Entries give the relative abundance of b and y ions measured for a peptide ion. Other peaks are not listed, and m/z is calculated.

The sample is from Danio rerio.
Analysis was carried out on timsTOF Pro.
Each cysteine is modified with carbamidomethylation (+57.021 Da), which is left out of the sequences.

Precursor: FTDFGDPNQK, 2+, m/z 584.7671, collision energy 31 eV
'249.123' '667' <b2>
'364.150' '440' <b3>
'389.214' '595' <y3>
'486.267' '1000' <y4>
'601.294' '702' <y5>
'658.315' '310' <y6>
'805.384' '440' <y7>
'920.411' '917' <y8>
'1021.458' '512' <y9>

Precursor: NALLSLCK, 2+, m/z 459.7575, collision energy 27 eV
'299.171' '588' <b3>
'307.143' '1000' <y2>
'412.255' '133' <b4>
'420.228' '322' <y3>
'507.260' '924' <y4>
'620.344' '886' <y5>
'733.428' '517' <y6>
'804.465' '118' <y7>

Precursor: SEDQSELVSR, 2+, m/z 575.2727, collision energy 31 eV
'217.082' '72' <b2>
'262.151' '82' <y2>
'332.109' '273' <b3>
'361.219' '274' <y3>
'460.167' '148' <b4>
'474.303' '534' <y4>
'547.199' '79' <b5>
'603.346' '479' <y5>
'676.242' '44' <b6>
'690.378' '1000' <y6>
'789.326' '40' <b7>
'818.437' '151' <y7>
'888.395' '78' <b8>
'933.464' '549' <y8>
'975.427' '56' <b9>
'1062.506' '17' <y9>

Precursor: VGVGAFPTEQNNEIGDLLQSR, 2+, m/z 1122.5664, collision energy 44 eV
'313.187' '406' <b4>
'384.224' '312' <b5>
'390.210' '375' <y3>
'503.294' '1000' <y4>
'531.293' '688' <b6>
'616.378' '594' <y5>
'628.345' '302' <b7>
'729.393' '385' <b8>
'788.426' '812' <y7>
'858.436' '635' <b9>
'901.510' '240' <y8>
'1030.553' '94' <y9>
'1100.537' '521' <b11>
'1144.596' '417' <y10>
'1258.639' '458' <y11>
'1386.697' '240' <y12>

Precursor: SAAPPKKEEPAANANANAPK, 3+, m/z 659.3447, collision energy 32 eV
'244.166' '579' <y2>
'315.203' '649' <y3>
'405.229' '719' <b8(2+)>
'429.246' '193' <y4>
'500.283' '737' <y5>
'518.277' '597' <b10(2+)>
'519.770' '965' <y11(2+)>
'553.796' '1000' <b11(2+)>
'584.291' '509' <y12(2+)>
'614.326' '211' <y6>
'680.409' '930' <b7>
'685.363' '158' <y7>
'774.394' '754' <b16(2+)>
'799.406' '825' <y8>
'809.452' '404' <b8>
'825.434' '386' <y16(2+)>
'831.416' '737' <b17(2+)>
'866.934' '175' <b18(2+)>
'870.443' '649' <y9>
'873.960' '772' <y17(2+)>
'909.479' '860' <y18(2+)>
'938.494' '386' <b9>
'941.480' '211' <y10>
'1106.584' '158' <b11>

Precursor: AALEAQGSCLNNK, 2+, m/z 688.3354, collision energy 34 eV
'256.166' '199' <b3>
'261.156' '467' <y2>
'375.199' '321' <y3>
'385.208' '1000' <b4>
'456.245' '610' <b5>
'488.283' '252' <y4>
'584.304' '130' <b6>
'641.325' '125' <b7>
'648.313' '103' <y5>
'728.357' '53' <b8>
'735.345' '170' <y6>
'792.367' '902' <y7>
'888.388' '85' <b9>
'920.425' '504' <y8>
'991.463' '175' <y9>
'1001.472' '149' <b10>
'1115.515' '56' <b11>
'1120.505' '199' <y10>
'1233.589' '53' <y11>
'1304.626' '32' <y12>

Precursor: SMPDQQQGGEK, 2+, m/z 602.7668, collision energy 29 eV
'390.198' '778' <y4>
'518.257' '746' <y5>
'559.218' '365' <b5>
'646.315' '143' <y6>
'774.374' '873' <y7>
'872.357' '952' <b8>
'889.401' '762' <y8>
'986.454' '1000' <y9>

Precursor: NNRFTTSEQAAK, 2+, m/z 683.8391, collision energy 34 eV
'218.150' '885' <y2>
'289.187' '738' <y3>
'385.194' '885' <b3>
'417.246' '1000' <y4>
'532.263' '328' <b4>
'546.288' '688' <y5>
'633.310' '639' <b5>
'633.320' '459' <y6>
'734.358' '672' <b6>
'734.368' '410' <y7>
'821.390' '935' <b7>
'835.416' '344' <y8>
'950.433' '590' <b8>
'982.484' '148' <y9>
'1078.491' '475' <b9>
'1138.585' '344' <y10>
'1149.528' '541' <b10>
'1220.565' '180' <b11>

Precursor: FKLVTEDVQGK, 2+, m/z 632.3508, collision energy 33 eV
'276.171' '556' <b2>
'332.193' '244' <y3>
'389.255' '1000' <b3>
'431.261' '344' <y4>
'488.323' '411' <b4>
'546.288' '256' <y5>
'589.371' '400' <b5>
'675.331' '144' <y6>
'718.413' '267' <b6>
'776.378' '444' <y7>
'833.440' '133' <b7>
'875.447' '389' <y8>
'932.509' '489' <b8>
'988.531' '144' <y9>

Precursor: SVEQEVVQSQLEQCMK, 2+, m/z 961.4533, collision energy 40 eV
'438.184' '428' <y3>
'444.209' '411' <b4>
'566.242' '750' <y4>
'573.251' '214' <b5>
'672.320' '1000' <b6>
'695.285' '750' <y5>
'771.388' '161' <b7>
'808.369' '161' <y6>
'936.428' '554' <y7>
'1023.460' '179' <y8>
'1151.518' '500' <y9>
'1227.622' '661' <b11>

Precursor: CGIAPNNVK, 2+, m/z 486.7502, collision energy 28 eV
'218.059' '543' <b2>
'246.181' '78' <y2>
'331.143' '517' <b3>
'360.224' '164' <y3>
'402.181' '483' <b4>
'474.267' '440' <y4>
'499.233' '319' <b5>
'571.320' '896' <y5>
'613.276' '319' <b6>
'642.357' '1000' <y6>
'727.319' '216' <b7>
'755.441' '207' <y7>
'812.462' '948' <y8>

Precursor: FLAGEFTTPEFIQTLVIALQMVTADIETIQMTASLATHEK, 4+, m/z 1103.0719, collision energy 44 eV
'518.261' '333' <b5>
'585.299' '379' <y5>
'665.329' '1000' <b6>
'766.377' '287' <b7>
'785.415' '218' <y7>
'867.425' '264' <b8>
'894.446' '517' <y16(2+)>
'929.964' '552' <y17(2+)>
'980.488' '563' <y18(2+)>
'1030.022' '333' <y19(2+)>
'1088.541' '126' <y10>
'1093.520' '241' <b10>
'1095.543' '494' <y20(2+)>
'1159.572' '276' <y21(2+)>
'1216.114' '874' <y22(2+)>
'1216.599' '230' <y11>
'1308.175' '540' <y24(2+)>
'1353.672' '103' <b12>
'1414.251' '103' <y26(2+)>
'1464.775' '299' <y27(2+)>